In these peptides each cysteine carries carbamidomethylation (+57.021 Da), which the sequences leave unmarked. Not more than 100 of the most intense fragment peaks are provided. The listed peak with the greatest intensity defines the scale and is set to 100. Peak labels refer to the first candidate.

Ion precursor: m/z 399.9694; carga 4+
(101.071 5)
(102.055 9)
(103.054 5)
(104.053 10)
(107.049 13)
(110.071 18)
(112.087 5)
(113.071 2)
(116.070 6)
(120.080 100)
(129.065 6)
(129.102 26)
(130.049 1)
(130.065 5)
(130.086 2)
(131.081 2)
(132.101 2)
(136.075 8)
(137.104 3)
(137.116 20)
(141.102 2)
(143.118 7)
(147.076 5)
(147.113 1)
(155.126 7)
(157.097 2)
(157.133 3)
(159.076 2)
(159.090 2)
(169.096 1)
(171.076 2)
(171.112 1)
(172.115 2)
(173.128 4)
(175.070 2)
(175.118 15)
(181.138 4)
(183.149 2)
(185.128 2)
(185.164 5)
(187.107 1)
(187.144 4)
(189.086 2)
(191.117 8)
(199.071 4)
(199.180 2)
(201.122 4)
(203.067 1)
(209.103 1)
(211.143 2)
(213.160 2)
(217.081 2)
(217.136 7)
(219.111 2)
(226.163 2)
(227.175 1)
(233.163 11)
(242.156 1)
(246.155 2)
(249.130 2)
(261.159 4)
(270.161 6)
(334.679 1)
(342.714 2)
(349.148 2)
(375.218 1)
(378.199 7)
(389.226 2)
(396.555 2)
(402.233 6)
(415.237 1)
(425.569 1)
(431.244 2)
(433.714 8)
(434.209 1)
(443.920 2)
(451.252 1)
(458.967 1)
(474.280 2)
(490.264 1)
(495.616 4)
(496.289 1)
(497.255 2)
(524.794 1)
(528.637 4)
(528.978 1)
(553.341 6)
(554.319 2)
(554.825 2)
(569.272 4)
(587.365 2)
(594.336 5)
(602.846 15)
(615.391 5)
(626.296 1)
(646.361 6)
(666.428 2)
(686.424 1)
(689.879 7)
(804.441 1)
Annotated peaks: y1 +R 175.12, y2 +A 246.16, y4 +NH 497.26, y4 2+ 249.13, y5 +E 626.30, y9 2+ 554.32, y10 2+ +P 602.85, y10 3+ 402.23, y11 2+ +S 646.36, y11 3+ 431.24, y12 2+ +S 689.88, b2 +FA 219.11, y10-NH3 2+ 594.34, a2 191.12, immonium E 102.06, immonium H 110.07, immonium R-NH3 112.09, immonium F 120.08, y9 2+ iso1 554.83
Interpretation: FASSPLRVLENHAR [secure, 99%]
Elemental formula: C70H113N23O20
Precursor error: -3.0 ppm
Cleavages seen: 8 of 13
Source protein: Protein transport protein Sec31A (SEC31A, O94979)
Location: 248-261
Organism: Homo sapiens
Neutral mass: 1595.848 Da

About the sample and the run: Sample source (organism): Homo sapiens. The study combines limited proteolysis with SILAC to find proteins whose conformation differs between the non-tumorigenic breast epithelial cell line MCF-10A and the breast cancer cell line MCF-7. Lysates from the two labelled cell lines were mixed and digested either with proteinase K then trypsin, or with trypsin alone. MCF-7 versus MCF-7 mixes served as a null control. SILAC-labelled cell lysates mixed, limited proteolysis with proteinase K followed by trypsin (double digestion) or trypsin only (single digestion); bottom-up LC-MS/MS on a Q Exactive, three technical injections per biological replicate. Sample details: material: cell lysate; method: SILAC, Q Exactive; silac pair: MCF-10A vs MCF-7. The proteins had been digested by trypsin. Precursors were fragmented using HCD.